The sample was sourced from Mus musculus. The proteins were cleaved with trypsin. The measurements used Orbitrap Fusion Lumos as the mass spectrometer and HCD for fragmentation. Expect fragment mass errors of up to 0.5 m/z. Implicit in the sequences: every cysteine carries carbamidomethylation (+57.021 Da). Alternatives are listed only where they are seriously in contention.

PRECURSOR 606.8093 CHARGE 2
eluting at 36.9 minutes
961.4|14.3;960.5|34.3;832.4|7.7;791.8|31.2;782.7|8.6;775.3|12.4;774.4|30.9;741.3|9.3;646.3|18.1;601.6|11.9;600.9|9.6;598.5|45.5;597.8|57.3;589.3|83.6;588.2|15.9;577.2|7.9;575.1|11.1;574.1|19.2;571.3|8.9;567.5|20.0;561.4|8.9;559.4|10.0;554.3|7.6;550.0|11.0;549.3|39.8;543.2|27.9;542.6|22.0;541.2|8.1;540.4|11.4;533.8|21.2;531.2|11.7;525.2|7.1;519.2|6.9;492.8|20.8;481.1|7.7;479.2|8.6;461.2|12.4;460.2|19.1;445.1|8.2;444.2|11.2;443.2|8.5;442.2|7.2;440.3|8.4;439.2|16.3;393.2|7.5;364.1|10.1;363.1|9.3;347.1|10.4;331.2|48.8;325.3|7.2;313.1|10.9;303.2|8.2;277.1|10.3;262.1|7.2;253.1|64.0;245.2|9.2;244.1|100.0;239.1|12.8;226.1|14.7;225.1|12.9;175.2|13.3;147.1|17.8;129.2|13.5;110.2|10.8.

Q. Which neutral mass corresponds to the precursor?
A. The value is 1211.604 Da, the product of (m/z − 1.00728) and 2.

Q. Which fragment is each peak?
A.
b2 253.1
p-H2O^2 597.8
y8^2 549.3
y7 960.5
y6 774.4
y5 646.3
y1 147.1
b3 439.2
y7 isotope 961.4
y1-H2O 129.2
a2 225.1
y6 isotope 775.3
y4 531.2
imm(H) 110.2
y2 303.2

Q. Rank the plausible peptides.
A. DHWKDLDRK
Assignment confidence: 0.99